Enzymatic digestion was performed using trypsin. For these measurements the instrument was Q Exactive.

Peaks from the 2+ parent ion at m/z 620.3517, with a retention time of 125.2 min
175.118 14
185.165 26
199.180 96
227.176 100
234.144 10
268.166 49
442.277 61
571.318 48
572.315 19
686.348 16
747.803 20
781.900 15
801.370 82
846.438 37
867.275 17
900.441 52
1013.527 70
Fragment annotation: 175.118 = y1 +R, 442.277 = y4 +PGL, 571.318 = y5 +E, 686.348 = y6 +D, 801.370 = y7 +D, 900.441 = y8 +V, 1013.527 = y9 +L, 227.176 = b2 +LL, 199.180 = a2, 268.166 = int. PGL
First choice: LLLVDDEPGLR
Match probability: 99%
Close rivals: none found
Modified residues: none
Error: +1.4 ppm
Share of listed intensity explained: 80%
Bonds covered: 7 of 10
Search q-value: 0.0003
Neutral mass: 1238.689 Da
Residues whose order the peaks leave open: P8-L10